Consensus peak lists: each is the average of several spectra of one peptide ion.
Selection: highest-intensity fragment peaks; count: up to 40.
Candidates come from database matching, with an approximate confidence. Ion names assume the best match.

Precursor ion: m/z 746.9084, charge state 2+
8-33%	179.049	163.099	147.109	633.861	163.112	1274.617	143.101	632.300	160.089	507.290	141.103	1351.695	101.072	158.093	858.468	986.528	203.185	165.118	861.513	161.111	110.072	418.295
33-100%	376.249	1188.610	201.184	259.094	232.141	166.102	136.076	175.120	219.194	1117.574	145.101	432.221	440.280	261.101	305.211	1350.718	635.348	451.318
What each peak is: y1+ (175.12) | y2+ (232.14) | y4+ (432.22) | y6+ (632.30) | y8+ (858.47) | y9+ (986.53) | y10+ (1117.57) | b1+ (376.25) | b2+ (507.29) | b3+ (635.35) | b5+ (861.51) | y1-NH3+ (158.09) | imm. Q (101.07) | intact tag (305.21)
Likeliest peptide: [iTRAQ8plex]-AMQLIAEAEGR
Chance of being right: 99%
Other possibilities: none
Mods: an iTRAQ 8-plex tag on the N-terminus; Matched intensity: 36%; Bond coverage: 7 of 10; From protein: Anthranilate synthase component 1 (trpE, P00895); Order not shown by the fragments: A6-E7, A8-E9

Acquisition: Species sampled: Escherichia coli. Fragmentation: HCD.